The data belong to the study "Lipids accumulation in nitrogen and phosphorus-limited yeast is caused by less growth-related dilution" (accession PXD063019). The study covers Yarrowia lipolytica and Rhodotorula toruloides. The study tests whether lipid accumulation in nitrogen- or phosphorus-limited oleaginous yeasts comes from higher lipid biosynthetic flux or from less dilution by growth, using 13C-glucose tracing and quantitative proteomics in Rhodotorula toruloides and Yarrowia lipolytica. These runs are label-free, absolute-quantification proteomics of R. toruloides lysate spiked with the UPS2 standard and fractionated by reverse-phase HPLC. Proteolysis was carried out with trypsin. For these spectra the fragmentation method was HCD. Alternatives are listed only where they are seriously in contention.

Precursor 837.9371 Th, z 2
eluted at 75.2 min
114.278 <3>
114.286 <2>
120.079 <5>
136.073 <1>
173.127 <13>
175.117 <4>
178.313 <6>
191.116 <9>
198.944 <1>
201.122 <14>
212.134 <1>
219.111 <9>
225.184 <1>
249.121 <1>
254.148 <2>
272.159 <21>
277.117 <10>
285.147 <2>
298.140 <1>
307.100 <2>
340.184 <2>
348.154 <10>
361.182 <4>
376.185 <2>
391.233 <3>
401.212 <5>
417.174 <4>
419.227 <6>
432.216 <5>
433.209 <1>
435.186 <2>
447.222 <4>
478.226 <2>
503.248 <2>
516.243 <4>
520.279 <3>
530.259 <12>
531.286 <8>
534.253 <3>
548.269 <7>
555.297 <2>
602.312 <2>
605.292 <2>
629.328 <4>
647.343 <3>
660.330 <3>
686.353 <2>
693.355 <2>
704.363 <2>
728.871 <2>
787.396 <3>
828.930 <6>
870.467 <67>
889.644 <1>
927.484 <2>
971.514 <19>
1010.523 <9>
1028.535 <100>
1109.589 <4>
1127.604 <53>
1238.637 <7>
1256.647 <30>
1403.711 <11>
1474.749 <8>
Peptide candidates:
1. SIAFEVGTPLEVAGER (99%)
Mods: none | Theoretical neutral mass: 1673.8625 Da | Mass error: -1.7 ppm | Specificity: one end was not made by the enzyme
Identified fragments:
175.12 y1
361.18 y3
432.22 y4
531.29 y5
660.33 y6
870.47 y8
971.51 y9
1028.54 y10
1127.60 y11
1256.65 y12
1403.71 y13
1474.75 y14
201.12 b2
272.16 b3
419.23 b4
548.27 b5
647.34 b6
704.36 b7
1010.52 y10-H2O
1109.59 y11-H2O
555.30 y11-H2O++
1238.64 y12-H2O
693.36 y13-H2O++
728.87 y14-H2O++
254.15 b3-H2O
401.21 b4-H2O
530.26 b5-H2O
629.33 b6-H2O
686.35 b7-H2O
787.40 b8-H2O
173.13 a2
391.23 a4
520.28 a5
828.93 precursor-H2O++
191.12 AF-CO internal
219.11 AF internal
249.12 FE-CO internal
277.12 FE internal
340.18 PLE internal
348.15 AFE internal
376.19 FEV internal
433.21 FEVG internal
447.22 AFEV internal
120.08 imm F